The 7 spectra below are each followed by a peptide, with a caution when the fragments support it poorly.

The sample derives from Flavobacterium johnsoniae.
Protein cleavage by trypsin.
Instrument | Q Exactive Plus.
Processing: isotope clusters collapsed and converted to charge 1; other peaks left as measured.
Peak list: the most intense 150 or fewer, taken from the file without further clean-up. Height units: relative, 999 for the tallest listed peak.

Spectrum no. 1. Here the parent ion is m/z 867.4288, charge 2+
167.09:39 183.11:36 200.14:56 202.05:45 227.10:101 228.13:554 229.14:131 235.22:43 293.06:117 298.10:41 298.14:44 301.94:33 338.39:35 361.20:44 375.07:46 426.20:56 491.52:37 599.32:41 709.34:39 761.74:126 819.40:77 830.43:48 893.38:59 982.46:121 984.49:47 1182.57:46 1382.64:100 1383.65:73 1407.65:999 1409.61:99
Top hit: LNVPEAQYYTDVH[Carbamidomethyl]K
ID confidence: doubtful
Next best: LNVPEAQYYTD[Carbamidomethyl]VHK - doubtful
These differ only in where the modification sits.
Ions assigned, taking the likeliest candidate:
200.14 → a2
227.10 → int. PE
228.13 → b2
229.14 → b2 isotope
298.14 → int. PEA
426.20 → int. PEAQ
819.40 → y6
982.46 → y7
1407.65 → y11

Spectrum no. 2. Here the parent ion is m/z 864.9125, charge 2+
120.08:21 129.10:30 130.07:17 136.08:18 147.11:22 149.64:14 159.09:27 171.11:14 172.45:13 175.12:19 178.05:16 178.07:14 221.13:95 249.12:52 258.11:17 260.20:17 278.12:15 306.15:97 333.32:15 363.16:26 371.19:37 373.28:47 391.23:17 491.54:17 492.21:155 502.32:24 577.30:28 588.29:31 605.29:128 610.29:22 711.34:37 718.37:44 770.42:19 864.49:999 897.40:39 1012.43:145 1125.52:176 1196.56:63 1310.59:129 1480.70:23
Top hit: TFGINALDE[Carbamidomethyl]TSGYQR
ID confidence: leaning
Ions assigned:
120.08 → Imm-F
136.08 → Imm-Y
171.11 → int. GI
175.12 → y1
221.13 → a2
249.12 → b2
306.15 → b3
711.34 → y6
897.40 → y7
1012.43 → y8
1125.52 → y9
1196.56 → y10
1310.59 → y11
1480.70 → y13

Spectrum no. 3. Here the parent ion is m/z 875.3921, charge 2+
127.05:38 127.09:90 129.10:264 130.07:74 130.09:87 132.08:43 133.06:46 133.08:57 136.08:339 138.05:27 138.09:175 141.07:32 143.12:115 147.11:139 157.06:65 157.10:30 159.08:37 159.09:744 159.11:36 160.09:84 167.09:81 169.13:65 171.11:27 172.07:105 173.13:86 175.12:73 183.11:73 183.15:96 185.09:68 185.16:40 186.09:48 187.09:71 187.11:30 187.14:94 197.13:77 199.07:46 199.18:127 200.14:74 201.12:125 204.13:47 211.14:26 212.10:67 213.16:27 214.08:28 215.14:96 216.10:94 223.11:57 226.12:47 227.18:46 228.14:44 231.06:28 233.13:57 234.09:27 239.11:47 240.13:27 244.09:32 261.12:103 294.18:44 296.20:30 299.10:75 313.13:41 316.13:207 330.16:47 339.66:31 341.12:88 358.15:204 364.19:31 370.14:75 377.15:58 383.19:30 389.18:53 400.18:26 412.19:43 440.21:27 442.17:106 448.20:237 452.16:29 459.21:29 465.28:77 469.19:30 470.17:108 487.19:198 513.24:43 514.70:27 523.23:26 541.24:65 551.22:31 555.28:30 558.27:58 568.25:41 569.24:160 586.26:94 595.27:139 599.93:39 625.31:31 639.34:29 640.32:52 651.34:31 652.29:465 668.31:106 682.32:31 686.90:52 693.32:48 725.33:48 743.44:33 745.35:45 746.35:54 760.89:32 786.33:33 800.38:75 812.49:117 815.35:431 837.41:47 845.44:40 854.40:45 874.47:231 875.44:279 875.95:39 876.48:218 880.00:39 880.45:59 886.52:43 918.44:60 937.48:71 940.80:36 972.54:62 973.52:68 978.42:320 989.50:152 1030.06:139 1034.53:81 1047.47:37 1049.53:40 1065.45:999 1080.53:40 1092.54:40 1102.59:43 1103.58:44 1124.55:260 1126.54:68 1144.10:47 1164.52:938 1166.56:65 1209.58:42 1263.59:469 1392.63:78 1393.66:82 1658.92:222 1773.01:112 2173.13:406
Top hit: GNWEVVSYYGFD[Carbamidomethyl]EK
ID confidence: tentative
Next best: GNWEVVSYYGFDE[Carbamidomethyl]K - doubtful
These differ only in where the modification sits.
Ions assigned, taking the likeliest candidate:
129.10 → y1-H2O
130.09 → y1-NH3
136.08 → Imm-Y
147.11 → y1
159.09 → Imm-W
159.11 → int. VS-CO
160.09 → Imm-W isotope
172.07 → b2
187.11 → int. VS
316.13 → int. WE
330.16 → a3
341.12 → b3-NH3
358.15 → b3
377.15 → int. GFD[Carbamidomethyl]
448.20 → y3
469.19 → b4-H2O
470.17 → b4-NH3
487.19 → b4
513.24 → int. VSYY
558.27 → a5
568.25 → b5-H2O
569.24 → b5-NH3
586.26 → b5
595.27 → y4
652.29 → y5
668.31 → b6-NH3
978.42 → y7
1065.45 → y8
1164.52 → y9
1263.59 → y10
1392.63 → y11

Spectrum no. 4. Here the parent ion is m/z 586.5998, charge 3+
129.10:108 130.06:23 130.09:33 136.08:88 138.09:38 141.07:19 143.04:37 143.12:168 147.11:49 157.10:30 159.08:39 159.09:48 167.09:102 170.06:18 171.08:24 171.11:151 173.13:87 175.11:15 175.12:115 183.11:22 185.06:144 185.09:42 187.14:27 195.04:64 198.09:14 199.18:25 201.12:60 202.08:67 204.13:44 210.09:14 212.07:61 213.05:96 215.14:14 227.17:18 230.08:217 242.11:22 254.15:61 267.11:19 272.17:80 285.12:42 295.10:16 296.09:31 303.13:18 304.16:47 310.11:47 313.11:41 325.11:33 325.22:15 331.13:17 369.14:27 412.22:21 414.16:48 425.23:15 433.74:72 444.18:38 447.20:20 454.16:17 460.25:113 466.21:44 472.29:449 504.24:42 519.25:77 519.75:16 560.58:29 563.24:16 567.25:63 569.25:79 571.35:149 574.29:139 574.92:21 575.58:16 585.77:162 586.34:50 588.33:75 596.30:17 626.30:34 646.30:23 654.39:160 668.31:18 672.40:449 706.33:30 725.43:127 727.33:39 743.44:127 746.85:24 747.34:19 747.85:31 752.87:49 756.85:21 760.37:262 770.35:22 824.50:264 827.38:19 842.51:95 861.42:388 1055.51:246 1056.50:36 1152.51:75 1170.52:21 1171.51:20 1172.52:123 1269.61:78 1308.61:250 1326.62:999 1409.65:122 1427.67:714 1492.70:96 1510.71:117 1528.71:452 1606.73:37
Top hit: DNTTGVDH[Carbamidomethyl]TWNGVER
ID confidence: fairly confident
Ions assigned:
129.10 → int. GV-CO
141.07 → int. TG-H2O
157.10 → int. GV
159.08 → int. TG
159.09 → Imm-W
175.12 → y1
202.08 → a2
212.07 → b2-H2O
213.05 → b2-NH3
230.08 → b2
303.13 → a3
304.16 → y2
310.11 → int. DH[Carbamidomethyl]
313.11 → b3-H2O
331.13 → b3
414.16 → b4-H2O
460.25 → y4
466.21 → int. GVDH[Carbamidomethyl]
519.25 → y8-H2O++
519.75 → y8-NH3++
574.29 → y5
626.30 → y10-H2O++
760.37 → y6
861.42 → y7
1055.51 → y8
1152.51 → y9-H2O
1170.52 → y9
1269.61 → y10
1308.61 → y11-H2O
1326.62 → y11
1409.65 → y12-H2O
1427.67 → y12
1510.71 → y13-H2O
1528.71 → y13

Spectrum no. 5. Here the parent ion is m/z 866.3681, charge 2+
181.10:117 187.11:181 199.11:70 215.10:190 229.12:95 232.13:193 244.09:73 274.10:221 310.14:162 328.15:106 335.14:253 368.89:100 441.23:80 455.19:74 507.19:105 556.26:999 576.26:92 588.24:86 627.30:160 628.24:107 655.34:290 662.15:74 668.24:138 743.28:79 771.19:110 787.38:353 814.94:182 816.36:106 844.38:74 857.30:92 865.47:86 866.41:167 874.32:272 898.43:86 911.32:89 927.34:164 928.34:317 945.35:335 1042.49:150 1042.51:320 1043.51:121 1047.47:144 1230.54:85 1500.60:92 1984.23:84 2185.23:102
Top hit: SDAANENGDAPTEIDVN
ID confidence: fairly confident
Ions assigned:
215.10 → y2-NH3
232.13 → y2
244.09 → int. GDA
274.10 → b3
310.14 → int. PTE-H2O
328.15 → int. PTE
441.23 → int. PTEI
556.26 → int. PTEID
787.38 → y7
857.30 → b9-NH3
874.32 → b9
927.34 → b10-H2O
928.34 → b10-NH3
945.35 → b10
1500.60 → b15

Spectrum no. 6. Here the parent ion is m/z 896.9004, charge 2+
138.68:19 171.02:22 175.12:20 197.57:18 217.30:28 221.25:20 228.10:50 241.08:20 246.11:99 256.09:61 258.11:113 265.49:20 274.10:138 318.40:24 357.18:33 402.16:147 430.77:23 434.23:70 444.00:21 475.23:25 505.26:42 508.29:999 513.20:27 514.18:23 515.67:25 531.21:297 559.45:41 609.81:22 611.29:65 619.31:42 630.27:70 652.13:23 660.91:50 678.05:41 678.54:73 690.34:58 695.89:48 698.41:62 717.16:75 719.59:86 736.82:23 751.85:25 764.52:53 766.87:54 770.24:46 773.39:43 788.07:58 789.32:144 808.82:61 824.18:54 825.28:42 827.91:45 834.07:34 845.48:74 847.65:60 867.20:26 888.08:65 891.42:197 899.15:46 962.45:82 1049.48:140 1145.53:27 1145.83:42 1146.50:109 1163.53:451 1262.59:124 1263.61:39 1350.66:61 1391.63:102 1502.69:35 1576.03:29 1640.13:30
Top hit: SE[Carbamidomethyl]QEVNSASNANAGTEK
ID confidence: doubtful
Next best: [Carbamidomethyl]-SEQEVNSASNANAGTEK - doubtful
These differ only in where the modification sits.
Ions assigned, taking the likeliest candidate:
246.11 → a2
256.09 → b2-H2O
258.11 → int. QE
274.10 → b2
357.18 → int. QEV
402.16 → b3
434.23 → y4
505.26 → y5
513.20 → b4-H2O
514.18 → b4-NH3
531.21 → b4
619.31 → y6
630.27 → b5
690.34 → y7
751.85 → y15-NH3++
891.42 → y9
962.45 → y10
1049.48 → y11
1145.53 → y12-H2O
1146.50 → y12-NH3
1163.53 → y12
1262.59 → y13
1391.63 → y14
1502.69 → y15-NH3

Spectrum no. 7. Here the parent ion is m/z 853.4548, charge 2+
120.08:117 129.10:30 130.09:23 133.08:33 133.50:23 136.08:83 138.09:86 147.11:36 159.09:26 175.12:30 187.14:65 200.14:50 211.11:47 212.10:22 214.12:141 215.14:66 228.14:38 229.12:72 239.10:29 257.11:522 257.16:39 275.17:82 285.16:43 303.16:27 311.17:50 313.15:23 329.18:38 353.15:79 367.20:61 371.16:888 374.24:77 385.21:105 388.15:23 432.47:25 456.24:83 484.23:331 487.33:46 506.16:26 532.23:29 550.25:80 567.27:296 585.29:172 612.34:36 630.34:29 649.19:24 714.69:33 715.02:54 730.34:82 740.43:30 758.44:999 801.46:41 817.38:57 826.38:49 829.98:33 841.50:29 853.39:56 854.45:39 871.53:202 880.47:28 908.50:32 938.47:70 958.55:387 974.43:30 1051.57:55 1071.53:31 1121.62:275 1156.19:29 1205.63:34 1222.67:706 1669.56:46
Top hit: [Formyl]-EVNITYSLPSSLVQK
ID confidence: fairly confident
Ions assigned:
129.10 → y1-H2O
130.09 → y1-NH3
136.08 → Imm-Y
147.11 → y1
187.14 → int. IT-CO
200.14 → int. NI-CO
214.12 → int. VN
215.14 → int. IT
228.14 → int. NI
229.12 → a2
239.10 → b2-H2O
257.11 → b2
275.17 → y2
311.17 → int. NIT-H2O
329.18 → int. NIT
353.15 → b3-H2O
371.16 → b3
374.24 → y3
385.21 → int. SLPS
456.24 → a4
484.23 → b4
487.33 → y4
567.27 → b5-H2O
585.29 → b5
612.34 → int. PSSLVQ
730.34 → b6-H2O
740.43 → y7-H2O
758.44 → y7
817.38 → b7-H2O
871.53 → y8
958.55 → y9
1121.62 → y10
1222.67 → y11